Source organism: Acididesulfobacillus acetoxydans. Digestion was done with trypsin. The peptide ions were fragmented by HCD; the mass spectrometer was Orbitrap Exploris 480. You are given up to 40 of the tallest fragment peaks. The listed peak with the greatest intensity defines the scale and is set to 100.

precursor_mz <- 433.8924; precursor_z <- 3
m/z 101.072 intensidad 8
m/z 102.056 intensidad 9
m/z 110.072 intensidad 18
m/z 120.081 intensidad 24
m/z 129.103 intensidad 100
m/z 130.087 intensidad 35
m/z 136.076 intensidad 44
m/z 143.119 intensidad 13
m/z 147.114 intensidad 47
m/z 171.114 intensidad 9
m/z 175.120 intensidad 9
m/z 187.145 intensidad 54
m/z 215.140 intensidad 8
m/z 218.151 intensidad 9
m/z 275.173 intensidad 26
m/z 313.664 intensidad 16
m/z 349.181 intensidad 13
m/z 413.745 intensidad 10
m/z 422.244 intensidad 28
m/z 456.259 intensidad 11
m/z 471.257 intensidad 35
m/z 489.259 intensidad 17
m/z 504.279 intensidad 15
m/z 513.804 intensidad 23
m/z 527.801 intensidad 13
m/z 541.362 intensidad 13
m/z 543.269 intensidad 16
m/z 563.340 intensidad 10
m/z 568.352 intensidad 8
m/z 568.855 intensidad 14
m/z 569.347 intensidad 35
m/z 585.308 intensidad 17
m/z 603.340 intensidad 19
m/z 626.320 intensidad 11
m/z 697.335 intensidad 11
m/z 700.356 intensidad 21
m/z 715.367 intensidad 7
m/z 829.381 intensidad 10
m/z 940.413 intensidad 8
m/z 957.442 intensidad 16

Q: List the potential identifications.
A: TLKQEDYFGAK
Probability: 99%
Other candidates: nothing close

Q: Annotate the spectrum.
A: 101.072: immonium Q, 102.056: immonium E, 120.081: immonium F, 129.103: y(1)-H2O+, 130.087: y(1)-NH3+, 136.076: immonium Y, 147.114: y(1)+, 187.145: a(2)+, 215.140: b(2)+, 218.151: y(2)+, 275.173: y(3)+, 349.181: b(6)-H2O++, 422.244: y(4)+, 543.269: y(9)++, 585.308: y(5)+, 715.367: b(6)+, 829.381: y(7)+, 940.413: y(8)-NH3+, 957.442: y(8)+

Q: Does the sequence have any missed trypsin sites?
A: Number missed: 1, directly after K3.

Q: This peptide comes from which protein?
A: CobQ/CobB/MinD/ParA nucleotide binding domain protein (DEACI_4122, A0A8S0WAB2), residues 49 to 59.

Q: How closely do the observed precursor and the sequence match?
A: Compared with the calculated m/z (433.8908), the error amounts to +3.6 ppm.

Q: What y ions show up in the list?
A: y1, y2, y3, y4, y5, y7, y8 and y9.